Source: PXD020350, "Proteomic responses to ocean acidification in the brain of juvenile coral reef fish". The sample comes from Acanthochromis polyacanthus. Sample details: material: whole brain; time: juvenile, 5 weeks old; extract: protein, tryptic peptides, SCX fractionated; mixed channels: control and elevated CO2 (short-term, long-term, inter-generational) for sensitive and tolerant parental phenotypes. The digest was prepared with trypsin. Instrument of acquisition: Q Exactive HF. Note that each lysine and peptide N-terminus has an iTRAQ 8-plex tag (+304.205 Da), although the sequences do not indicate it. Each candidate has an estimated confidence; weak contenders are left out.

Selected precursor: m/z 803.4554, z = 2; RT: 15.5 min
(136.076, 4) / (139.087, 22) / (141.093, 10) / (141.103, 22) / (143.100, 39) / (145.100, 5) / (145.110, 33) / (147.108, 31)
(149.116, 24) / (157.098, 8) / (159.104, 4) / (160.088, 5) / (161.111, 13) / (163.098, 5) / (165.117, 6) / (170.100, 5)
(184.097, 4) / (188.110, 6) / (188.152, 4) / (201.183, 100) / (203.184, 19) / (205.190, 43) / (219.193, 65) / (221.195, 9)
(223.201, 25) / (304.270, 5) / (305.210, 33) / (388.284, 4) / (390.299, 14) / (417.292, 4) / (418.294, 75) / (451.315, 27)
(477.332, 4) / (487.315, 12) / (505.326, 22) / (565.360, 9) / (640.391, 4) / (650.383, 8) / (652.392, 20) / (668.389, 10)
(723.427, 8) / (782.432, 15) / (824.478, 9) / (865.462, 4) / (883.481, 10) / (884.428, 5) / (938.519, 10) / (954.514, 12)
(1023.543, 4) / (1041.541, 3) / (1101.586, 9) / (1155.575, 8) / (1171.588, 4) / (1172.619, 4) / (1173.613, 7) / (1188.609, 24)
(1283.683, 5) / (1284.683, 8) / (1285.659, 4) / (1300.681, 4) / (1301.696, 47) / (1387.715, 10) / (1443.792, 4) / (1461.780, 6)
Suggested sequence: LSYNTASNK [near certain]
Chemical formula: C56[13C]14H116N18[15N]2O22
Precursor error: -1.3 ppm
Intensity explained: 37%
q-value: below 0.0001
Protein match: Large ribosomal subunit protein eL34 (A0A3Q1FJC1)
Precursor neutral mass: 1604.896 Da
Residues the ladder does not order: none
Fragment assignments: {"b1": 418.294, "cleaved tag": 305.210, "y1": 451.315, "y8": 1188.609, "b2": 505.326, "y3": 652.392, "b4": 782.432, "a1": 390.299, "b2-H2O": 487.315, "b6": 954.514, "y6": 938.519, "b5": 883.481, "b3": 668.389, "y2": 565.360, "y5": 824.478, "y7": 1101.586, "b8": 1155.575, "b3-H2O": 650.383, "y4": 723.427, "a2": 477.332, "b5-H2O": 865.462, "y8-NH3": 1171.588, "a3": 640.391, "imm Y": 136.076, "b7-H2O": 1023.543, "b7": 1041.541}